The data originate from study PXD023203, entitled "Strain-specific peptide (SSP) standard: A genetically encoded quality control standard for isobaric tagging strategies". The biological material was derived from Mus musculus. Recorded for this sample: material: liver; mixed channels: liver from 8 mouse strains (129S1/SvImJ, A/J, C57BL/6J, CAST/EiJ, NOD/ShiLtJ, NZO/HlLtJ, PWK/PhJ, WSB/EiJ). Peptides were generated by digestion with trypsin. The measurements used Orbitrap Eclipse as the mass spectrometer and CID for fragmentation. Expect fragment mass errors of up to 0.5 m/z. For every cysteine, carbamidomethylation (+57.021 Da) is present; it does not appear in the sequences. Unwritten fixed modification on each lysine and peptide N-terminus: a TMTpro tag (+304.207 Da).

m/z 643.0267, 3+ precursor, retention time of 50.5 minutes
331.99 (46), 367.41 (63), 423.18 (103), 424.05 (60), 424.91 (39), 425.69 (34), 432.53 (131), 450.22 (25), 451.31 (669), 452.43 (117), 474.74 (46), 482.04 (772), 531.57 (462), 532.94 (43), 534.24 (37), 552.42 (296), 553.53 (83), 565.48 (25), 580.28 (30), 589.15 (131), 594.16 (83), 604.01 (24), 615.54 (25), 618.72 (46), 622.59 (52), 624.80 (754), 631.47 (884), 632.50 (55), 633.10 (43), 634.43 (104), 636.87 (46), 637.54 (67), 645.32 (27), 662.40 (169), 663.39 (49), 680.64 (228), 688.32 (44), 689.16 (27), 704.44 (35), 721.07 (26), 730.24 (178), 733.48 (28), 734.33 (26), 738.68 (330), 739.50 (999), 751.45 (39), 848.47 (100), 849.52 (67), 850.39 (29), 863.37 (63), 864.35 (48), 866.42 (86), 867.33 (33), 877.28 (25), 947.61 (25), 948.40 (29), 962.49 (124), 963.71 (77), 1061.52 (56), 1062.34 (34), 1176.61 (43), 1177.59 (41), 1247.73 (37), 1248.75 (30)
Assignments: [(451.31, "y1+"), (552.42, "y2+"), (680.64, "y3+"), (751.45, "y4+"), (866.42, "y5+"), (532.94, "y7++"), (594.16, "b3+"), (863.37, "b6+"), (432.53, "b6++"), (962.49, "b7+"), (482.04, "b7++"), (1061.52, "b8+"), (531.57, "b8++"), (1176.61, "b9+"), (589.15, "b9++"), (1247.73, "b10+"), (624.80, "b10++"), (688.32, "b11++"), (738.68, "b12++"), (662.40, "y3-H2O+"), (733.48, "y4-H2O+"), (848.47, "y5-H2O+"), (423.18, "b6-H2O++"), (452.43, "y1+ iso1"), (553.53, "y2+ iso1"), (867.33, "y5+ iso1"), (1062.34, "b8+ iso1"), (1248.75, "b10+ iso1")]
Candidate sequences:
1. SSDPTAVVDAQTK | confident
Mods: only the fixed ones; Mass error: +1.4 ppm; Matched intensity: 60%; Cleavages seen: 8 of 12; Organism: Mus musculus; Observed mass: 1926.058 Da; Residues the ladder does not order: S1-D3, P4-A6